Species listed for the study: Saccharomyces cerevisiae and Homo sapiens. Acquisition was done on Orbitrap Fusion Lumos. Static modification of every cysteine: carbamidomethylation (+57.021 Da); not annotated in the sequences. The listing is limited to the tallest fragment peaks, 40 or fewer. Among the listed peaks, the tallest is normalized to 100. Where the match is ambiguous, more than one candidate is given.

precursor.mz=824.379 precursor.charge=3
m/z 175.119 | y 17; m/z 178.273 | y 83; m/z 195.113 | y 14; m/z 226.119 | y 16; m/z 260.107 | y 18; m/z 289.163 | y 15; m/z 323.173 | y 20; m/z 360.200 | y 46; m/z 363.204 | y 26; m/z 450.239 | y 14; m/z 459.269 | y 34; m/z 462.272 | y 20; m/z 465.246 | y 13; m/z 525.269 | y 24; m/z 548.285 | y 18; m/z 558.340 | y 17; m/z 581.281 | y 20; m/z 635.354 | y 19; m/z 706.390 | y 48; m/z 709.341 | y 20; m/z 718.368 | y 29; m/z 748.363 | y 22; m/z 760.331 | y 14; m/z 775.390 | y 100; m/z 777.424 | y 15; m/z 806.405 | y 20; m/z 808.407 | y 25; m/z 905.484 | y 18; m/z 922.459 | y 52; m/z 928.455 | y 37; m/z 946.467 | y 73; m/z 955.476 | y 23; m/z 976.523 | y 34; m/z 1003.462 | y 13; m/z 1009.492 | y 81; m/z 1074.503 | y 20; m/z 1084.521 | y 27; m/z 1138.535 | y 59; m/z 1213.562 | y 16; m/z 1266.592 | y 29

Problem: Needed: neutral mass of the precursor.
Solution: Neutral mass: 2470.115 Da; formula: (m/z − 1.00728) × 3.

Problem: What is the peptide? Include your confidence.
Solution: GALGS(+79.97)PVAAAGAAMQESFGCVVANR
Confidence: 0.99
Alternatives: -

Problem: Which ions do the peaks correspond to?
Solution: 175.12 = y1; 260.11 = MQ internal; 289.16 = y2; 360.20 = y3; 459.27 = y4; 465.25 = b6-H3PO4; 558.34 = y5; 635.35 = b8-H3PO4; 706.39 = b9-H3PO4; 718.37 = y6; 775.39 = y7; 777.42 = b10-H3PO4; 905.48 = b12-H3PO4; 922.46 = y8; 976.52 = b13-H3PO4; 1003.46 = b12; 1009.49 = y9; 1074.50 = b13; 1138.54 = y10; 1266.59 = y11

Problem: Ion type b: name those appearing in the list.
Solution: b12 and b13.